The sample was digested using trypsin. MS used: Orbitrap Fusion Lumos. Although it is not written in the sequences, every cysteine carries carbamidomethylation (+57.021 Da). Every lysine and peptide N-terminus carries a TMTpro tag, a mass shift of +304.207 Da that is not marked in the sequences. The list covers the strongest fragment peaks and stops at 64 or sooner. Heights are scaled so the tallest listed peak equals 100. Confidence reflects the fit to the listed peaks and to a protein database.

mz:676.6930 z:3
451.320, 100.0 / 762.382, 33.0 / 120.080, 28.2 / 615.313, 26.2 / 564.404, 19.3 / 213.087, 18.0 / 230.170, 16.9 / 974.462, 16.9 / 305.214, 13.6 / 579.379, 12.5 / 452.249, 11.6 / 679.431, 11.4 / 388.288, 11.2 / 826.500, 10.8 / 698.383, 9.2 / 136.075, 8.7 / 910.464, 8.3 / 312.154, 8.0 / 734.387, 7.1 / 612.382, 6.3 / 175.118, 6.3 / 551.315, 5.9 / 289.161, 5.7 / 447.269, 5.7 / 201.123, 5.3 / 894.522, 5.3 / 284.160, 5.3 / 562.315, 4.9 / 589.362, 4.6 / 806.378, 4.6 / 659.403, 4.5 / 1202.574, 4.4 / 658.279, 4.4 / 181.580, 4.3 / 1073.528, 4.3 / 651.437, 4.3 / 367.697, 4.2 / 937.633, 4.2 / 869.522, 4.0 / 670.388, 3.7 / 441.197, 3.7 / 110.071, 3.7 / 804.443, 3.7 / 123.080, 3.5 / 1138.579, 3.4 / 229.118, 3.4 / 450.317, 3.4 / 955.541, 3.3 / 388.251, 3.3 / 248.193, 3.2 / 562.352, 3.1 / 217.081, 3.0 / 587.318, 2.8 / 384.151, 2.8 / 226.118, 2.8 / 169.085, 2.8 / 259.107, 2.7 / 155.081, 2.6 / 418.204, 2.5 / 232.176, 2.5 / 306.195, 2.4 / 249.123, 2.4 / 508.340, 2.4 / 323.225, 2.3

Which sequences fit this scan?
M(ox)YFPDVEFDIK, probability 0.99

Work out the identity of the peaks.
120.080 -> Imm-F | 136.075 -> Imm-Y | 201.123 -> int. VE-CO | 213.087 -> int. PD | 229.118 -> int. VE | 305.214 -> tag ion | 312.154 -> int. PDV | 441.197 -> int. PDVE | 451.320 -> y1 | 452.249 -> b1 | 551.315 -> b2-CH4SO | 564.404 -> y2 | 587.318 -> a2 | 615.313 -> b2 | 679.431 -> y3 | 698.383 -> y9-H2O++ | 734.387 -> a3 | 762.382 -> b3 | 826.500 -> y4 | 910.464 -> b5-CH4SO | 955.541 -> y5 | 974.462 -> b5 | 1073.528 -> b6 | 1138.579 -> b7-CH4SO | 1202.574 -> b7

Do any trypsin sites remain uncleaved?
No missed sites.

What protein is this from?
AHNAK nucleoprotein (Ahnak, E9Q616), residues 4868 to 4878.

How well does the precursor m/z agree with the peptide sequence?
The calculated m/z equals 676.6930; accordingly, the error equals 0.0 ppm.

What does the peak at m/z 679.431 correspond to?
It is y3 at m/z 679.431: the last 3 residues (DIK), charge 1+.